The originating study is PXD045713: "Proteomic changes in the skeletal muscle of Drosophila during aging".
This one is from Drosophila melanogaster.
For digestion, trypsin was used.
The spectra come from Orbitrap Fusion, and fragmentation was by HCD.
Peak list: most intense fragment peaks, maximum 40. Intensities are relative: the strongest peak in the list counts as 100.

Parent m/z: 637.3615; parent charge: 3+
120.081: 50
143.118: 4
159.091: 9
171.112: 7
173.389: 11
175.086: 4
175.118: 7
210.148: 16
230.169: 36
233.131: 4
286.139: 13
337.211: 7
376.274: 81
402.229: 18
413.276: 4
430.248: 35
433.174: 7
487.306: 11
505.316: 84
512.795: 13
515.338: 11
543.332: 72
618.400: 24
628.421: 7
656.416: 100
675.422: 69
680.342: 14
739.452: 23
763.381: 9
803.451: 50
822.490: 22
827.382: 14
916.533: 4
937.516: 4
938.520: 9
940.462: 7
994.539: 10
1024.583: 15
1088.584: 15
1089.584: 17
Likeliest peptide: [+229.1629]-AELLM[+15.9949]LGDFGLEK[+229.1629]
ID confidence: 99%
Could also be: none in contention
PTMs: a TMT 6/10/11-plex tag on the N-terminus, oxidation on M5 and a TMT 6/10/11-plex tag on K13 | Chemical formula: C81[13C]8H146N16[15N]2O25S | Precursor error: -0.5 ppm | Intensity explained: 84% | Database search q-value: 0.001 | Species: Drosophila melanogaster | Residues whose order the peaks leave open: A1-E2
Annotation:
F immonium 120.081
internal-LG-CO 143.118
internal-LG 171.112
whole tag 230.169
internal-LGD 286.139
y1 376.274
b2 430.248
internal-M[+15.9949]LGD 433.174
y2-H2O 487.306
y2 505.316
a3 515.338
b3 543.332
y3 618.400
a4 628.421
b4 656.416
y4 675.422
b5-CH4SO 739.452
b5 803.451
y5 822.490
b6 916.533
y6 937.516
y7 994.539
b8-CH4SO 1024.583
b8 1088.584
b8 isotope 1089.584